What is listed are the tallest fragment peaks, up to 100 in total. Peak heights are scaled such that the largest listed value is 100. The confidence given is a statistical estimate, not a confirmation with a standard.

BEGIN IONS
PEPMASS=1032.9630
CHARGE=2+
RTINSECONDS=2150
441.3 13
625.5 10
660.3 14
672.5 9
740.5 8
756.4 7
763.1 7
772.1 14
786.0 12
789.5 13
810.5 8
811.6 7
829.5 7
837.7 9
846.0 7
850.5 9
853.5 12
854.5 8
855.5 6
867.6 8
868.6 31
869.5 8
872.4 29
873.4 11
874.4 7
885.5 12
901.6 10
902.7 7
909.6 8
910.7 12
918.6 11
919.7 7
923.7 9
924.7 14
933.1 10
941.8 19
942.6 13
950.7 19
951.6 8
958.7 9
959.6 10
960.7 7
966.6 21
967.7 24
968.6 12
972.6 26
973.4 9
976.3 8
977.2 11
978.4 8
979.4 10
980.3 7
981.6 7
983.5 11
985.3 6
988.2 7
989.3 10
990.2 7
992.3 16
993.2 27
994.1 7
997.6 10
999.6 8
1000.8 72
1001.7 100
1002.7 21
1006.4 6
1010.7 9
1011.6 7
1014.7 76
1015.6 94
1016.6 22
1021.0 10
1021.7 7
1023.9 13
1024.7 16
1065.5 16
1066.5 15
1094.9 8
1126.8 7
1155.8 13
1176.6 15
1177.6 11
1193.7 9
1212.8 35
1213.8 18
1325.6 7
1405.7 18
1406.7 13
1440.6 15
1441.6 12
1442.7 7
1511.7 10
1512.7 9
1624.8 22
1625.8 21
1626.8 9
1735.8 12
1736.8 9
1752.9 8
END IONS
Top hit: no peptide assigned

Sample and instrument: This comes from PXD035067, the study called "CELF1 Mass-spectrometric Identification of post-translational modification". The sample analysed here came from Homo sapiens. Recorded for this sample: strain: MCF-10A; material: cells, GFP-CELF1 immunoprecipitate gel band; genotype: overexpression of GFP-tagged wild-type CELF1; extract: chymotrypsin digest. The protease used was chymotrypsin. Spectra were recorded on Orbitrap Fusion Lumos using CID fragmentation. Fragment tolerance: 0.5 m/z.